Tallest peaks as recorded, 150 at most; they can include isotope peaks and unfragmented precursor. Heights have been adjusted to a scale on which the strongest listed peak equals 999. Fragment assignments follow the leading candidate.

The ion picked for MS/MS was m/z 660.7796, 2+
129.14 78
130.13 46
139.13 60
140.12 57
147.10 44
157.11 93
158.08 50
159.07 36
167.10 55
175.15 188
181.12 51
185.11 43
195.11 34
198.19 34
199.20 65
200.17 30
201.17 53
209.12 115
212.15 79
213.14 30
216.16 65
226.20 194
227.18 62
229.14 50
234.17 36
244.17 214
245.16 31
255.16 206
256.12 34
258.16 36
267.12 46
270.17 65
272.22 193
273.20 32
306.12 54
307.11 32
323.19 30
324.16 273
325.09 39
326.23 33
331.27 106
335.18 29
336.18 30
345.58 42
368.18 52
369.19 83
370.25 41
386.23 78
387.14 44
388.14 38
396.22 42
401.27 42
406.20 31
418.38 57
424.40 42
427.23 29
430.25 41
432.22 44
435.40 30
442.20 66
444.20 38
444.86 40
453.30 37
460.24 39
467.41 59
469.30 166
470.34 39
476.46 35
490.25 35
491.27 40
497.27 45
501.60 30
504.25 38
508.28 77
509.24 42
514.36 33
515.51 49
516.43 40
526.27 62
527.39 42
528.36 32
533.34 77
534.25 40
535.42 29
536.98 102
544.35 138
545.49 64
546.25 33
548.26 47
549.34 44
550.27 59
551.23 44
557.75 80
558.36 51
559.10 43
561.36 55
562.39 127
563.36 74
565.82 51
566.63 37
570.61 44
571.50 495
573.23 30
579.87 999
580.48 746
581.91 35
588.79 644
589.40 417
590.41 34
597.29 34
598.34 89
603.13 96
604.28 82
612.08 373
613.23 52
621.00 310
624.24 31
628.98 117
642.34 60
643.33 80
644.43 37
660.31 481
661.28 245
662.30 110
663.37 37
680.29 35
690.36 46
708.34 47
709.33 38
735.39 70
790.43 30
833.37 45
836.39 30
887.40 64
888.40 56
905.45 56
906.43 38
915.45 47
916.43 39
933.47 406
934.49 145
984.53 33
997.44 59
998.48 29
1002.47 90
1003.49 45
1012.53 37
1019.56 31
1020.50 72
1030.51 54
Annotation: 129.14 is a(1); 157.11 is y(1)-H2O; 175.15 is y(1); 226.20 is b(2)-H3PO4; 255.16 is y(2)-NH3; 272.22 is y(2); 306.12 is b(2)-H2O; 323.19 is b(3)-H3PO4; 324.16 is b(2); 369.19 is y(3)-NH3; 386.23 is y(3); 424.40 is b(4)-H3PO4; 504.25 is b(4)-H2O; 533.34 is y(4); 561.36 is b(5)-H3PO4; 612.08 is p-H3PO4^2+; 690.36 is b(6)-H3PO4; 997.44 is y(8); 998.48 is y(8) 13C
Candidates, best first:
* RS[Phospho]PTHEM[Oxidation]NPR, 0.90
* RSPT[Phospho]HEM[Oxidation]NPR, 0.10
These differ only in where the modification sits.
Modifications: phosphorylation on S2 and oxidation on M7; Mass error: +0.3 ppm; Explained intensity: 16%; Bonds covered: 5 of 9; From protein: Opalin (Opalin, Q7M750); Position in protein: 89-98; Measured neutral mass: 1319.545 Da; Stretches of unproven order: R1-S2, P3-E6

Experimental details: Taxonomy: Mus musculus. These spectra were measured on Orbitrap Fusion Lumos. The fragment scans are low resolution (about ±0.5 m/z).